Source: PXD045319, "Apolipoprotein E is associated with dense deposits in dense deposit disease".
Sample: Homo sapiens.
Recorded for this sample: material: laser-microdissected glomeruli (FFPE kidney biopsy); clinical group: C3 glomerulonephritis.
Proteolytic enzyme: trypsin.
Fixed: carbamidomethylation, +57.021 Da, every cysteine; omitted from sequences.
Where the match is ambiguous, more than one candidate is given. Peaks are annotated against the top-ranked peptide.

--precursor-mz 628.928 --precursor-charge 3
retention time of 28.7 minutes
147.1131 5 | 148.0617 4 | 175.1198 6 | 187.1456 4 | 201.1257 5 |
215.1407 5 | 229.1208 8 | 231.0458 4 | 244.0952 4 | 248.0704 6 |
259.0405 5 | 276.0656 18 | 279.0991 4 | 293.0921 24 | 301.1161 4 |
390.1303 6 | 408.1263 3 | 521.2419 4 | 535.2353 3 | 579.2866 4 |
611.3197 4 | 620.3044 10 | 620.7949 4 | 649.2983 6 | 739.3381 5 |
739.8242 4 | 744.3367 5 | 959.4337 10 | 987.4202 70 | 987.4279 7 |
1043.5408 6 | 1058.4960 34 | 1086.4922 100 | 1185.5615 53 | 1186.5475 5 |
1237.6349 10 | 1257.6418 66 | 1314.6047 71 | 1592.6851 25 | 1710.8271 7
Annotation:
y2 293.0921
b6 744.3367
b8 987.4202
b9 1086.4922
b10 1185.5615
b11 1314.6047
b12^2 739.3381
b13 1592.6851
y2-NH3 276.0656
b9-NH3^2 535.2353
b11-NH3^2 649.2983
a8 959.4337
a9 1058.4960
internal EV-CO 201.1257
internal EV 229.1208
internal NE 244.0952
internal YD 279.0991
Candidates, best first:
1) KEEYGHNEVVEYDCN (99%)
Mods: only the fixed ones | Calculated monoisotopic mass: 1883.7632 Da | Share of listed intensity explained: 71% | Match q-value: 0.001 | Source protein: Complement factor H-related protein 5 (CFHR5, Q9BXR6) | Protein positions: 224-238 | Organism: Homo sapiens | Neutral mass: 1883.762 Da | Specificity: one end was not made by the enzyme